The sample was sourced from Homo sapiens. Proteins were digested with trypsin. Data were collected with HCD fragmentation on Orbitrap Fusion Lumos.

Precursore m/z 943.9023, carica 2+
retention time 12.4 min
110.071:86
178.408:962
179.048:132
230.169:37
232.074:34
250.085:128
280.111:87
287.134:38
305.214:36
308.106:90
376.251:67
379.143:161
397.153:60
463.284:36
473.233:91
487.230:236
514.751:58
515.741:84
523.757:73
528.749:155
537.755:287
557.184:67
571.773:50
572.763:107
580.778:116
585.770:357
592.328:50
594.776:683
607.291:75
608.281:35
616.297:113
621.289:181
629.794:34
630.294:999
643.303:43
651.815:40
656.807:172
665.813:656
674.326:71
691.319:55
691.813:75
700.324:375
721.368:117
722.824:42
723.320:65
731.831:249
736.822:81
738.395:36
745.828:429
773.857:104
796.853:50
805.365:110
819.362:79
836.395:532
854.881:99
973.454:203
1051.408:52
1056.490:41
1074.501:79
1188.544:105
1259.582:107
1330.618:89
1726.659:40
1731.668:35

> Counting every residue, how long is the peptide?
Length: 14 residues.

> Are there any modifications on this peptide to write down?
Yes, the peptide bears a TMTpro tag on the N-terminus, carbamidomethylation on C11 and carbamidomethylation on C14.

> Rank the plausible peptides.
[+304.2071]-ASEEDHTNAAC[+57.0215]FAC[+57.0215] (99%)

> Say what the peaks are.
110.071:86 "immonium H"
178.408:962 "none"
179.048:132 "y1"
230.169:37 "none"
232.074:34 "y2-H2O"
250.085:128 "y2"
280.111:87 "int(C[+57.0215]F-CO)"
287.134:38 "int(TNA)"
305.214:36 "intact tag"
308.106:90 "int(C[+57.0215]F)"
376.251:67 "b1"
379.143:161 "y3-H2O"
397.153:60 "y3"
463.284:36 "b2"
473.233:91 "none"
487.230:236 "none"
514.751:58 "none"
515.741:84 "none"
523.757:73 "none"
528.749:155 "b7-H2O²⁺"
537.755:287 "b7²⁺"
557.184:67 "y4"
571.773:50 "none"
572.763:107 "none"
580.778:116 "none"
585.770:357 "b8-H2O²⁺"
592.328:50 "b3"
594.776:683 "b8²⁺"
607.291:75 "none"
608.281:35 "none"
616.297:113 "none"
621.289:181 "b9-H2O²⁺"
629.794:34 "none"
630.294:999 "b9²⁺"
643.303:43 "none"
651.815:40 "none"
656.807:172 "b10-H2O²⁺"
665.813:656 "b10²⁺"
674.326:71 "none"
691.319:55 "none"
691.813:75 "none"
700.324:375 "none"
721.368:117 "b4"
722.824:42 "none"
723.320:65 "none"
731.831:249 "none"
736.822:81 "b11-H2O²⁺"
738.395:36 "none"
745.828:429 "b11²⁺"
773.857:104 "none"
796.853:50 "none"
805.365:110 "none"
819.362:79 "b12²⁺"
836.395:532 "b5"
854.881:99 "b13²⁺"
973.454:203 "b6"
1051.408:52 "y9"
1056.490:41 "b7-H2O"
1074.501:79 "b7"
1188.544:105 "b8"
1259.582:107 "b9"
1330.618:89 "b10"
1726.659:40 "none"
1731.668:35 "none"

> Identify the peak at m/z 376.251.
m/z 376.251 corresponds to b1, i.e. the first residue (A), charge 1+.